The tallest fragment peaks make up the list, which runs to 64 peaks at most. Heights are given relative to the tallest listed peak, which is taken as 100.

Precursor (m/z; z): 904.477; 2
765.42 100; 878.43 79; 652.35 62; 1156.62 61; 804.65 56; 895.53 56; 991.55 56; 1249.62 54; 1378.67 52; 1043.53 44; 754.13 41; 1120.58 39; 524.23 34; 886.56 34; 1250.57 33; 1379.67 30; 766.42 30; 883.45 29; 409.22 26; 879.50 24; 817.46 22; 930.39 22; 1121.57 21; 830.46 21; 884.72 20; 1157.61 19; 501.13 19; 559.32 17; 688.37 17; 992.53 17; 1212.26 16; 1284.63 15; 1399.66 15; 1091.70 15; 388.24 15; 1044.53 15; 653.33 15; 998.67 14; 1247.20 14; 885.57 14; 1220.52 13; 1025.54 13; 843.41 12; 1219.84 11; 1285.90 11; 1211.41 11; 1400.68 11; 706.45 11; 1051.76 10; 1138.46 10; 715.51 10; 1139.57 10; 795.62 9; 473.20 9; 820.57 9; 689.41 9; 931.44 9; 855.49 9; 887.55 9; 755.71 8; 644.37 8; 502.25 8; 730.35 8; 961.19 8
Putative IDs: {"SLTKEEELLLQDFSR": 0.99}
Chemical formula: C79H130N20O28; Monoisotopic mass: 1806.9363 Da; Explained intensity: 73%; Cleavages seen: 11 of 14; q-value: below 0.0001; Order not shown by the fragments: S1-L2, F13-R15
Peak assignments:
409.22 → y3
524.23 → y4
559.32 → b5
652.35 → y5
653.33 → y5 M+1
688.37 → b6
689.41 → b6 M+1
754.13 → y12++
765.42 → y6
766.42 → y6 M+1
804.65 → y13++
817.46 → b7
878.43 → y7
879.50 → y7 M+1
895.53 → precursor-H2O++
930.39 → b8
931.44 → b8 M+1
991.55 → y8
992.53 → y8 M+1
1025.54 → b9-H2O
1043.53 → b9
1044.53 → b9 M+1
1120.58 → y9
1121.57 → y9 M+1
1156.62 → b10
1157.61 → b10 M+1
1249.62 → y10
1250.57 → y10 M+1
1284.63 → b11
1378.67 → y11
1379.67 → y11 M+1
1399.66 → b12
1400.68 → b12 M+1

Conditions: Organism: Magallana gigas. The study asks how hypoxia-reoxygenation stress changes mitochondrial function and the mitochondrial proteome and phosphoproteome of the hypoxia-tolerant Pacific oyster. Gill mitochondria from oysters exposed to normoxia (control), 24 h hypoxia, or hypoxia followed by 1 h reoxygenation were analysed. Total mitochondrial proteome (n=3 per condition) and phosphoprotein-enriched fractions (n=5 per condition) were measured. Sample conditions: material: gill mitochondria; extract: phosphoprotein-enriched mitochondrial proteins. Enzymatic digestion was performed using trypsin. MS2 resolution: low (0.5 m/z tolerance).